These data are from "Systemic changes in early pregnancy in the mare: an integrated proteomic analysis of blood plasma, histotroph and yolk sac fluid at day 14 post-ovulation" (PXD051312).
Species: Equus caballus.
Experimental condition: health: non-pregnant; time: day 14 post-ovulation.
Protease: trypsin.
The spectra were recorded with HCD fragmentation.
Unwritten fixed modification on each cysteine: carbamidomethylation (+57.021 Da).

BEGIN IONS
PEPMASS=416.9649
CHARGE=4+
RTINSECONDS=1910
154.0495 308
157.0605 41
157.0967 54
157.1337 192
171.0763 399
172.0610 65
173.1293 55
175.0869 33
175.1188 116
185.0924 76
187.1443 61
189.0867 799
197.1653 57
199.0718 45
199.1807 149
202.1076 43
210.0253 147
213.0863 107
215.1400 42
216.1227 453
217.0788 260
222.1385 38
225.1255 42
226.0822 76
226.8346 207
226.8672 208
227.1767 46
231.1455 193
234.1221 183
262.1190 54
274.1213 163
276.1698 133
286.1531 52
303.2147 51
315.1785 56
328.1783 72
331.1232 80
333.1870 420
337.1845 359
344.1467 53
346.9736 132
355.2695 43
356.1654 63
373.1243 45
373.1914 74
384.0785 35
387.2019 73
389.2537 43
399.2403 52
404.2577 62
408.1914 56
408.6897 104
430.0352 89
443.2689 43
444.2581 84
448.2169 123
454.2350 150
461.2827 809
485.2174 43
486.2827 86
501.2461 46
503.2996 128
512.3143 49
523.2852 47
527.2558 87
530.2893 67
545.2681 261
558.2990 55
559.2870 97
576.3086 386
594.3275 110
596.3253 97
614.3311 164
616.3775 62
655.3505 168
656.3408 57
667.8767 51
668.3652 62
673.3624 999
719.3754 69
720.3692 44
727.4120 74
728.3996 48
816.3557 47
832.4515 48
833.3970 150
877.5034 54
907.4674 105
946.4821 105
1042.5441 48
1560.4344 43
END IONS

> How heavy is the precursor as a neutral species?
From (m/z − 1.00728) × 4 we get 1663.830 Da.

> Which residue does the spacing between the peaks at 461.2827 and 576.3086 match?
The observed gap, 115.0259, agrees with the residue mass of aspartate (D), 115.0269.

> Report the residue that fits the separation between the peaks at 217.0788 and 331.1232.
Gap: 114.0444 | Match: asparagine (N) | Residue mass: 114.0429

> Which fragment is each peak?
y2 +RK (303.2147); y3 +T (404.2577); y4 +G (461.2827); y4++ (231.1455); y5 +D (576.3086); y6 +P (673.3624); y6++ (337.1845); y6+++ (225.1255); y7 +C (833.3970); y8 +L (946.4821); y9++ +L (530.2893); y10++ +K (594.3275); y11++ +F (667.8767); b2 +SE (217.0788); b3 +N (331.1232); b6 +FKL (719.3754); b7 +L (832.4515); b9++ +CP (545.2681); y4-H2O (443.2689); y4-NH3 (444.2581); y4-H2O++ (222.1385); y5-H2O (558.2990); y5-NH3 (559.2870); y6-H2O (655.3505); y6-NH3 (656.3408); y6-H2O++ (328.1783); y7-NH3 (816.3557); y7-H2O++ (408.1914); y7-NH3++ (408.6897); y9-NH3 (1042.5441); b2-H2O (199.0718); a2 (189.0867); int. PD-CO (185.0924); int. LL-CO (199.1807); int. PD (213.0863); int. LL (227.1767); int. NF-CO (234.1221); int. NF (262.1190); int. LC (274.1213); int. FK (276.1698); int. GTR (315.1785); int. KLL (355.2695); int. FKL (389.2537); int. NFKL (503.2996); int. PDGTR (527.2558)

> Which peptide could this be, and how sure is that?
SENFKLLCPDGTRK (prob. 99%)

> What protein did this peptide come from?
Serotransferrin (TF, P27425), residues 583 to 596 (not unique: other genes encoding it, 2).